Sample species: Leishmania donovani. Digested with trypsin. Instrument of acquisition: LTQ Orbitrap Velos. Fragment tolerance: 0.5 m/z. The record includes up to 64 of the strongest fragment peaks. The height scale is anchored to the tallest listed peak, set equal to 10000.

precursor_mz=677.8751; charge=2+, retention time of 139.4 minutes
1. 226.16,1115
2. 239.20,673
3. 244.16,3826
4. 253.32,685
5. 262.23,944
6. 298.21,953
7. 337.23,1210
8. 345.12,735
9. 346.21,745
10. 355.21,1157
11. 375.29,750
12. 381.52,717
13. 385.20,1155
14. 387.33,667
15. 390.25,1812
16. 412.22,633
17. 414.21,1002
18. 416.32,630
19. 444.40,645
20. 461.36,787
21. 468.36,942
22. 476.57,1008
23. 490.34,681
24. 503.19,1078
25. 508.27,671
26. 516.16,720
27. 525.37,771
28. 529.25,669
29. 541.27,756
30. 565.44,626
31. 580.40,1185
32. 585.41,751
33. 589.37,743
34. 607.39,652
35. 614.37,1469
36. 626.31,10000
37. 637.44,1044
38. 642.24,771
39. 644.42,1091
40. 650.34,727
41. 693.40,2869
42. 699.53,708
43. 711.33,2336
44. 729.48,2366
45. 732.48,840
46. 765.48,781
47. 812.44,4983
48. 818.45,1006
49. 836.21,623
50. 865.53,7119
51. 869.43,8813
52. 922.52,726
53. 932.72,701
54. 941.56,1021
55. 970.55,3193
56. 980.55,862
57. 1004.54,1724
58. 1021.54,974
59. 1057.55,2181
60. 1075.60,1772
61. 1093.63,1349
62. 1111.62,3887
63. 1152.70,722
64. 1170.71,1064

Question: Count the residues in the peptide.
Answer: It has 13 residues.

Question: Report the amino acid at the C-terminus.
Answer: It is lysine (K).

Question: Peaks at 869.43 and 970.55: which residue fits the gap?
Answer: The step is 101.12; threonine (T) has residue mass 101.05 and matches it.

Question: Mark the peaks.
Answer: 244.16: y2; 414.21: y4; 626.31: y6; 812.44: y7; 869.43: y8; 970.55: y9; 1057.55: y10; 1170.71: y11; 298.21: b3; 385.20: b4; 729.48: b7; 941.56: b9; 1111.62: b11; 226.16: y2-H2O; 1152.70: y11-H2O; 468.36: b5-H2O; 525.37: b6-H2O; 711.33: b7-H2O; 1093.63: b11-H2O

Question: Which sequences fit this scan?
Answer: LALSTGWPDAVPK
Match confidence: confident, 99%

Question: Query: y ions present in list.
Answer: y2, y4, y6, y7, y8, y9, y10 and y11.

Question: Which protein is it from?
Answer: Mitogen-activated protein kinase kinase kinase, putative (CGC20_9245, A0A3S7WVE9), residues 229 to 241.

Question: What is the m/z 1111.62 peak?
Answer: You are looking at b11 at m/z 1111.62, which corresponds to the first 11 residues (LALSTGWPDAV), charge 1+.

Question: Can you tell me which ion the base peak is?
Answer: m/z 626.31 is due to y6, that is, the last 6 residues (PDAVPK), charge 1+.